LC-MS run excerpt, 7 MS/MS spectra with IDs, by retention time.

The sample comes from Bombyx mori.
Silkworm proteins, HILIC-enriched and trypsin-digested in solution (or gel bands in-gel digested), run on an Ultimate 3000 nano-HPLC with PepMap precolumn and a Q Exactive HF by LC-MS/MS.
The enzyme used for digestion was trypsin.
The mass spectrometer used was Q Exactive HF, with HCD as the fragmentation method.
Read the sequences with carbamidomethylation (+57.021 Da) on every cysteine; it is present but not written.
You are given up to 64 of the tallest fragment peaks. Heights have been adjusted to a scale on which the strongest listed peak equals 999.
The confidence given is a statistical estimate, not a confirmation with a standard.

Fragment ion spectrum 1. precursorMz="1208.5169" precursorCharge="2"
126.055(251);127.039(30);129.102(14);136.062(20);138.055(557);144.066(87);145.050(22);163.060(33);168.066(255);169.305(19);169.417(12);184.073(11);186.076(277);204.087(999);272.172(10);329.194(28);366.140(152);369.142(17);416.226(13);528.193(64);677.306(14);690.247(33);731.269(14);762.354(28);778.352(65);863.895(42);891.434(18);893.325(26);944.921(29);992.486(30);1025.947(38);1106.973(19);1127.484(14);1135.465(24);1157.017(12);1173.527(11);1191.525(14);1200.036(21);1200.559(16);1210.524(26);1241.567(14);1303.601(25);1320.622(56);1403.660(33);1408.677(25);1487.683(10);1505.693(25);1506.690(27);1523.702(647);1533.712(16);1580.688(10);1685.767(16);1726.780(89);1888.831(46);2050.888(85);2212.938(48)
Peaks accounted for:
329.194,y3
416.226,y4
677.306,y6
778.352,y7
891.434,y8
992.486,y9
138.055,HexNAc fragment oxonium
144.066,HexNAc fragment oxonium
168.066,HexNAc-2H2O oxonium
186.076,HexNAc-H2O oxonium
204.087,HexNAc oxonium
366.140,HexHexNAc oxonium
528.193,Hex2HexNAc oxonium
762.354,Y1^2+
863.895,Y2^2+
944.921,Y3^2+
1025.947,Y4^2+
1106.973,Y5^2+
1320.622,Y0
1523.702,Y1
1726.780,Y2
1888.831,Y3
2050.888,Y4
2212.938,Y5
Hits:
- DN(+1095.40)VTITCTSPGR (prob. 90%)
Theoretical neutral mass: 2415.0106 Da; Observed mass: 2415.019 Da; Residues the ladder does not order: D1-V3, C7-T8, P10-R12

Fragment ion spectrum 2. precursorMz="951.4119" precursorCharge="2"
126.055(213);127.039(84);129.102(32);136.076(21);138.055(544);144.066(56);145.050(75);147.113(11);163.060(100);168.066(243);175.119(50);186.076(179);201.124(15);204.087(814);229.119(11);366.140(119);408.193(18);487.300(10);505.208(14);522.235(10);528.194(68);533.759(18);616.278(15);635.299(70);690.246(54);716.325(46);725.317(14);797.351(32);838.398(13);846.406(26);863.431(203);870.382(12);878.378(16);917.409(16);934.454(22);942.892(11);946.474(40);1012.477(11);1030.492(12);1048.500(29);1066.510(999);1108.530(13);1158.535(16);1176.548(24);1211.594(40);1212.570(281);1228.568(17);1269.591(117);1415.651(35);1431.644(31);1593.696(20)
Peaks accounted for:
147.113,y1
408.193,y3
522.235,y4
229.119,b2
616.278,b5
129.102,y1-18
505.208,y4-17
201.124,a2
138.055,HexNAc fragment oxonium
144.066,HexNAc fragment oxonium
168.066,HexNAc-2H2O oxonium
186.076,HexNAc-H2O oxonium
204.087,HexNAc oxonium
366.140,HexHexNAc oxonium
528.194,Hex2HexNAc oxonium
533.759,Y1^2+
635.299,Y2^2+
716.325,Y3^2+
797.351,Y4^2+
863.431,Y0
878.378,Y5^2+
1066.510,Y1
1212.570,Y1+Fuc
1269.591,Y2
1415.651,Y2+Fuc
1431.644,Y3
1593.696,Y4
Hits:
- DLLN(+1038.38)CTK (prob. 90%)
Theoretical neutral mass: 1900.7970 Da; From protein: Connectin (A0A8R1WKU4); Location: 433-439; Observed mass: 1900.809 Da; Residues the ladder does not order: D1-L2

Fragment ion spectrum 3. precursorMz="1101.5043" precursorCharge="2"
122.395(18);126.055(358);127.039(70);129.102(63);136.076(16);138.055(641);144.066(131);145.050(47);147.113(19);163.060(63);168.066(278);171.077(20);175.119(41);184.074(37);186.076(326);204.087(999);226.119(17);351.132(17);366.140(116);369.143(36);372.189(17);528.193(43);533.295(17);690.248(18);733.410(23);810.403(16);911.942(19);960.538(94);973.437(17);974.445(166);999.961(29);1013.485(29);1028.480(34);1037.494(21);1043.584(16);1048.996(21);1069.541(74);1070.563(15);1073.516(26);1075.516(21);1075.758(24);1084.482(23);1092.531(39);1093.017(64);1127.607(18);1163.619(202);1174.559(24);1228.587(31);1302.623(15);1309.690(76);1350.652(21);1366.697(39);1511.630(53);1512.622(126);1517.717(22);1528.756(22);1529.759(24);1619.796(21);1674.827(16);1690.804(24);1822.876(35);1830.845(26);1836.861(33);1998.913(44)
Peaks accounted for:
147.113,y1
533.295,y5
733.410,y7
129.102,y1-18
138.055,HexNAc fragment oxonium
144.066,HexNAc fragment oxonium
168.066,HexNAc-2H2O oxonium
186.076,HexNAc-H2O oxonium
204.087,HexNAc oxonium
366.140,HexHexNAc oxonium
528.193,Hex2HexNAc oxonium
960.538,Y0
1163.619,Y1
1309.690,Y1+Fuc
1366.697,Y2
1528.756,Y3
1690.804,Y4
1529.759,Y3 isotope
Hits:
- N(+1241.45)ITVIEGSK (prob. 90%)
Theoretical neutral mass: 2200.9833 Da; From protein: Hemolin (A0A8R2R828); Location: 196-204; Observed mass: 2200.994 Da; Residues the ladder does not order: N1-I2, T3-V4, I5-S8

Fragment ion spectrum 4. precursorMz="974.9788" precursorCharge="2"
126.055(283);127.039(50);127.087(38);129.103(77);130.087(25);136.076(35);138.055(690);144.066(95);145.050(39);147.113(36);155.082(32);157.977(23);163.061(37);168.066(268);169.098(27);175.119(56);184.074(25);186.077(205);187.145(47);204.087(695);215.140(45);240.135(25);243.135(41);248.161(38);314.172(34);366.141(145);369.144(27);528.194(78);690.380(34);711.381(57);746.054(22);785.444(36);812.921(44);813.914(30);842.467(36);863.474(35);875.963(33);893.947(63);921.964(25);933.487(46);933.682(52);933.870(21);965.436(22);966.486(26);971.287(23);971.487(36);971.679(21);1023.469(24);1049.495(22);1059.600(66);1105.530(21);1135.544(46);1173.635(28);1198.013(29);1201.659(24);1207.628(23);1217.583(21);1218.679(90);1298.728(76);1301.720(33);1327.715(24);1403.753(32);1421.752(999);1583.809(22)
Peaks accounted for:
175.119,y1
690.380,y6
215.140,b2
785.444,y7-18
187.145,a2
138.055,HexNAc fragment oxonium
144.066,HexNAc fragment oxonium
168.066,HexNAc-2H2O oxonium
186.077,HexNAc-H2O oxonium
204.087,HexNAc oxonium
366.141,HexHexNAc oxonium
528.194,Hex2HexNAc oxonium
711.381,Y1^2+
812.921,Y2^2+
893.947,Y3^2+
1218.679,Y0
1421.752,Y1
243.135,internal-IE
314.172,internal-IEA
Hits:
- TISNLTIEATR carrying about 730 Da of N-glycan of unsettled composition (prob. 90%)
Observed mass: 1947.943 Da

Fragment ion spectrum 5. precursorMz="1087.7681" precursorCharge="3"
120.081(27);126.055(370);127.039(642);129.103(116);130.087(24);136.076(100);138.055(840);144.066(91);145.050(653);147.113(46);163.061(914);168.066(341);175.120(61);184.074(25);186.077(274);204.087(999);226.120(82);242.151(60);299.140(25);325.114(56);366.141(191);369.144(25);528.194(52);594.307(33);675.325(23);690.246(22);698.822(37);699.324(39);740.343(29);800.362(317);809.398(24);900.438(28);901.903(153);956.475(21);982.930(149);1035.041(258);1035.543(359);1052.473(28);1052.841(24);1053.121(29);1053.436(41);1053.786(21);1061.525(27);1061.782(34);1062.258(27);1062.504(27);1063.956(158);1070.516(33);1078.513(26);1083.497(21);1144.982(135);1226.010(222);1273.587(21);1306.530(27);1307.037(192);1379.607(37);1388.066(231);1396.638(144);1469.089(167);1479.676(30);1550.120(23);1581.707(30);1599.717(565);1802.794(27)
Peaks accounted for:
147.113,y1
594.307,y4
809.398,y6
956.475,y7
1070.516,y8
129.103,y1-18
130.087,y1-17
299.140,a2
138.055,HexNAc fragment oxonium
144.066,HexNAc fragment oxonium
168.066,HexNAc-2H2O oxonium
186.077,HexNAc-H2O oxonium
204.087,HexNAc oxonium
366.141,HexHexNAc oxonium
528.194,Hex2HexNAc oxonium
698.822,Y0^2+
800.362,Y1^2+
901.903,Y2^2+
982.930,Y3^2+
1063.956,Y4^2+
1144.982,Y5^2+
1396.638,Y0
1599.717,Y1
1802.794,Y2
120.081,F immonium
136.076,Y immonium
699.324,Y0^2+ isotope
Hits:
- YYNFSQHYFK, glycosylated (about 1865 Da of glycan, composition uncertain) (prob. 90%)
Observed mass: 3260.282 Da

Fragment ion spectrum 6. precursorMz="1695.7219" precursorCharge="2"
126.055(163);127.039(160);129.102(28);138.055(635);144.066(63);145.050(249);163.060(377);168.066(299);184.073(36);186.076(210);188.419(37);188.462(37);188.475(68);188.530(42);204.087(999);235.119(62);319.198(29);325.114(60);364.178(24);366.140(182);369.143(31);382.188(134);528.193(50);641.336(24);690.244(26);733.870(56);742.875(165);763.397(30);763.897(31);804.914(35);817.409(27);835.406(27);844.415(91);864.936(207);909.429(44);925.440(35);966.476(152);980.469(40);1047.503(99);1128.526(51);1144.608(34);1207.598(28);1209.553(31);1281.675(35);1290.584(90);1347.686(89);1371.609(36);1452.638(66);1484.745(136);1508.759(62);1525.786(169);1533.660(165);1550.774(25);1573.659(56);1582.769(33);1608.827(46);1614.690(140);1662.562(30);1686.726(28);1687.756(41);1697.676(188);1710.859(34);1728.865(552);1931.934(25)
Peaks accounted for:
319.198,y3
1144.608,y11
1281.675,y12
641.336,y12^2+
382.188,b3
909.429,b8
980.469,b9
1207.598,b11
129.102,y1-18
364.178,b3-18
138.055,HexNAc fragment oxonium
144.066,HexNAc fragment oxonium
168.066,HexNAc-2H2O oxonium
186.076,HexNAc-H2O oxonium
204.087,HexNAc oxonium
366.140,HexHexNAc oxonium
528.193,Hex2HexNAc oxonium
763.397,Y0^2+
864.936,Y1^2+
966.476,Y2^2+
1047.503,Y3^2+
1128.526,Y4^2+
1209.553,Y5^2+
1525.786,Y0
1728.865,Y1
1931.934,Y2
235.119,internal-PH
763.897,Y0^2+ isotope
Hits:
- FPHPAEMVAN(+1864.63)LTAK (prob. 90%)
Theoretical neutral mass: 3389.4100 Da; Observed mass: 3389.429 Da; Residues the ladder does not order: F1-P2, P4-V8, N10-L11, T12-K14

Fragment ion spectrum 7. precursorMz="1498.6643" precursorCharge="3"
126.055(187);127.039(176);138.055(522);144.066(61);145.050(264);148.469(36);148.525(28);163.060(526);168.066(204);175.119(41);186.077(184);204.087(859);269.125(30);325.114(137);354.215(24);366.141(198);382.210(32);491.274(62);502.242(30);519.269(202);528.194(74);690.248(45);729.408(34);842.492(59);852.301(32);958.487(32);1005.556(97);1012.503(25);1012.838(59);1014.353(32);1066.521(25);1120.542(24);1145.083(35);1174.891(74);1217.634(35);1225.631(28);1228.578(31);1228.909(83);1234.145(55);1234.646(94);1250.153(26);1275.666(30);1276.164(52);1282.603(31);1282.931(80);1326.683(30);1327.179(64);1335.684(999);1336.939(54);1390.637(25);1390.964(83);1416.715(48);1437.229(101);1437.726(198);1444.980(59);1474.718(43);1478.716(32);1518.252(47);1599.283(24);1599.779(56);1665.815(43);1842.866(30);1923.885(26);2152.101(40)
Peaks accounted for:
175.119,y1
269.125,b3
382.210,b4
519.269,b5
729.408,b7
842.492,b8
1005.556,b9
1217.634,b11
502.242,b5-17
354.215,a4
491.274,a5
138.055,HexNAc fragment oxonium
144.066,HexNAc fragment oxonium
168.066,HexNAc-2H2O oxonium
186.077,HexNAc-H2O oxonium
204.087,HexNAc oxonium
366.141,HexHexNAc oxonium
528.194,Hex2HexNAc oxonium
958.487,Y2^3+
1012.503,Y3^3+
1066.521,Y4^3+
1120.542,Y5^3+
1234.145,Y0^2+
1335.684,Y1^2+
1437.229,Y2^2+
1518.252,Y3^2+
1599.283,Y4^2+
1012.838,Y3^3+ isotope
1234.646,Y0^2+ isotope
1437.726,Y2^2+ isotope
1599.779,Y4^2+ isotope
Hits:
- GNPIHPILYPDVNSLNYGN(+2026.69)LTR (prob. 90%)
Theoretical neutral mass: 4492.9525 Da; Observed mass: 4492.971 Da; Residues the ladder does not order: G1-P3, P6-I7, P10-D11, V12-T21